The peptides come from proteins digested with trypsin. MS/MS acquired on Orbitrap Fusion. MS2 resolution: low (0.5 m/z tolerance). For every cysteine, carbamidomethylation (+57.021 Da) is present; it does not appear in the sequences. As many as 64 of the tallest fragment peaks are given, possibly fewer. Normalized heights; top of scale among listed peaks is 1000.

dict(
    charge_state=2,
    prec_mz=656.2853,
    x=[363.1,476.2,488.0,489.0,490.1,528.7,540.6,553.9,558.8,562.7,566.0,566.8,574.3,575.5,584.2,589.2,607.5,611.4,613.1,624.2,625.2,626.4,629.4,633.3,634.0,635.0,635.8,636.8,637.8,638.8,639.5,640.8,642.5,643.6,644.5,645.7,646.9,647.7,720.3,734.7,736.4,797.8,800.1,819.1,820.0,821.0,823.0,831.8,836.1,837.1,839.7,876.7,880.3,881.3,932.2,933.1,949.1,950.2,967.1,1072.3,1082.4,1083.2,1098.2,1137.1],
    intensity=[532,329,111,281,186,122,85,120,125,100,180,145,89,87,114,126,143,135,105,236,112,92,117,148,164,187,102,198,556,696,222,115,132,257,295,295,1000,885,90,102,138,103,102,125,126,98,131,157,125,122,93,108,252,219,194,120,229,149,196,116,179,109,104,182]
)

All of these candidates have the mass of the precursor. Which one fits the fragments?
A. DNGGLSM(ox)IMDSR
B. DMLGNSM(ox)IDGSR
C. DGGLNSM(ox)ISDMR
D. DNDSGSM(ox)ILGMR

D
b and y ions matched: 2 for A, 1 for B, 2 for C and 12 for D.

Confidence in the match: 0.99
Fragment annotation:
mz,ion
363.1,y3
476.2,y4
589.2,y5
880.3,y8
967.1,y9
1082.4,y10
489.0,b5
836.1,b8
949.1,b9
819.1,b8-NH3
932.2,b9-NH3
646.9,parent-H2O²⁺
933.1,b9-NH3+i
950.2,b9+i
1083.2,y10+i